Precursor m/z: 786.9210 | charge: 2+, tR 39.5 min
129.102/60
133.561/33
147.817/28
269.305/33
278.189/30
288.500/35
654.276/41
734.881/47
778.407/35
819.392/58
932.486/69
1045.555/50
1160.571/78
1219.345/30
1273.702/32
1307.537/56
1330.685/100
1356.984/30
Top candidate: NKGIDIITNEVSNR [fairly confident, 90%]
Modified residues: none | Calculated monoisotopic mass: 1571.8267 Da | Error: +0.5 ppm | Matched intensity: 46% | Backbone bonds with an ion: 5 of 13 | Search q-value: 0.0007 | Protein: Uncharacterized protein (ASPBRDRAFT_671211, A0A1L9UPN0) | Organism: Aspergillus brasiliensis | Measured neutral mass: 1571.827 Da
Peaks accounted for:
m/z 778.407: precursor-NH3++
m/z 819.392: y7
m/z 932.486: y8
m/z 1045.555: y9
m/z 1160.571: y10
m/z 1330.685: y12

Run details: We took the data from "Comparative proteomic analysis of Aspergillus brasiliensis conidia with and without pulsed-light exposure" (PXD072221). Source organism: Aspergillus brasiliensis CBS 101740. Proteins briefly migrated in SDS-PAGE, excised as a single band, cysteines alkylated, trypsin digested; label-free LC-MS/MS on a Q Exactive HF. Enzyme: trypsin. Source instrument: Q Exactive HF.